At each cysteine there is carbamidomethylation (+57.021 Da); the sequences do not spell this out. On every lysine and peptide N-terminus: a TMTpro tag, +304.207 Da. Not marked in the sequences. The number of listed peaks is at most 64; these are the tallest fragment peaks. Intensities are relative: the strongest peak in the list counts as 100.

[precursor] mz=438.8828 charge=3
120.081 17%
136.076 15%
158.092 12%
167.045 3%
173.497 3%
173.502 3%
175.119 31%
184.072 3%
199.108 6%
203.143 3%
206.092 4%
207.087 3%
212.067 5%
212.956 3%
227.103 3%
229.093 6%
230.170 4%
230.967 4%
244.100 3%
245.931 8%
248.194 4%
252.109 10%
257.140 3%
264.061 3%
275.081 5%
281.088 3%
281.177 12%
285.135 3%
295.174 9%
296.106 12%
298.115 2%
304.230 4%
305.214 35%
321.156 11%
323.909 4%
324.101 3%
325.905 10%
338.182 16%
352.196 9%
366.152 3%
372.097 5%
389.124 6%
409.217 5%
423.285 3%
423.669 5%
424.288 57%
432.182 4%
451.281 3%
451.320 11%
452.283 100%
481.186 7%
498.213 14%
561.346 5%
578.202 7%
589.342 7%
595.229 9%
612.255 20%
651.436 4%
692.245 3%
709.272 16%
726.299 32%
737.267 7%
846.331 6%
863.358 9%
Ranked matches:
  FHNNCYR (prob. 0.99)
Modified residues: only the fixed ones
Molecular formula: C51[13C]7H84N16[15N]2O15S
Theoretical neutral mass: 1313.6260 Da
Explained intensity: 77%
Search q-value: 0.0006
Observed mass: 1313.627 Da
Stretches of unproven order: none
Interpreted peaks: {"immonium F": 120.081, "immonium Y": 136.076, "y1-NH3": 158.092, "y1": 175.119, "internal-NN": 229.093, "internal-HN": 252.109, "internal-NC": 275.081, "b2^2": 295.174, "internal-CY-CO": 296.106, "y4-NH3^2": 298.115, "whole tag": 305.214, "y2-NH3": 321.156, "internal-CY": 324.101, "y2": 338.182, "b3^2": 352.196, "internal-HNN": 366.152, "internal-NNC": 389.124, "b4^2": 409.217, "y6-NH3^2": 423.669, "a1": 424.288, "y6^2": 432.182, "b1": 452.283, "y3-NH3": 481.186, "y3": 498.213, "a2": 561.346, "b2": 589.342, "y4-NH3": 595.229, "y4": 612.255, "y5-NH3": 709.272, "y5": 726.299, "y6-NH3": 846.331, "y6": 863.358}

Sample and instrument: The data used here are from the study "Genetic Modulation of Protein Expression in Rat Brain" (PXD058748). Sample from Rattus norvegicus. Sample details: material: whole brain. Digestion was done with trypsin. Fragmentation by HCD; spectra measured on Orbitrap Fusion.